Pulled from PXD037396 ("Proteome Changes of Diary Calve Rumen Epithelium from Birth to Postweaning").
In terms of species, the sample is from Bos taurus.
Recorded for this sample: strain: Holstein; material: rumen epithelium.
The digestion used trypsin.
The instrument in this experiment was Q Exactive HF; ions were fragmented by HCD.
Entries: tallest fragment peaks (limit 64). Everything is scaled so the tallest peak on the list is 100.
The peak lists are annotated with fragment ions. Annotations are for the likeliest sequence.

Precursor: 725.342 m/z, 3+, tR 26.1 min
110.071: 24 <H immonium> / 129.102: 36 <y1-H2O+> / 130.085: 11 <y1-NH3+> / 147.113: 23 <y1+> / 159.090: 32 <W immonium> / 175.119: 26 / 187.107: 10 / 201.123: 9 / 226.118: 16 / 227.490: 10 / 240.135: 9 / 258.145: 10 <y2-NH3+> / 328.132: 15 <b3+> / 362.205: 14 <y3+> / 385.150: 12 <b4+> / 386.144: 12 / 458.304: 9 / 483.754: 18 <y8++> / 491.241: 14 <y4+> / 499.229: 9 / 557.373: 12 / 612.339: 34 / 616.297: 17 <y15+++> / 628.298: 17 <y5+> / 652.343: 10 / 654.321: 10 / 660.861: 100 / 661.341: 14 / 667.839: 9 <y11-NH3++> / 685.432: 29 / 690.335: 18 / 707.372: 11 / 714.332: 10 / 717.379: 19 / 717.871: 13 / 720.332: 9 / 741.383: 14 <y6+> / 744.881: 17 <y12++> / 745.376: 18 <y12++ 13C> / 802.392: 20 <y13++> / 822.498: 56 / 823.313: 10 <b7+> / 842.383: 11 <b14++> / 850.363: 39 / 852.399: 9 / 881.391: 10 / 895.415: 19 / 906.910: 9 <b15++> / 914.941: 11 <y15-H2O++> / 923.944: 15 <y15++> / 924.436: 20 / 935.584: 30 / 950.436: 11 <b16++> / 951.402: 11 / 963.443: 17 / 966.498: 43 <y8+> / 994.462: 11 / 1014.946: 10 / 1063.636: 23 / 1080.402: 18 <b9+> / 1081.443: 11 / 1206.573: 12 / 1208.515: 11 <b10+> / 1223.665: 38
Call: C(+39.99)ALGWDHQEKPQLHESQK
P(correct): 70%
Other contenders: none found
Measured neutral mass: 2173.004 Da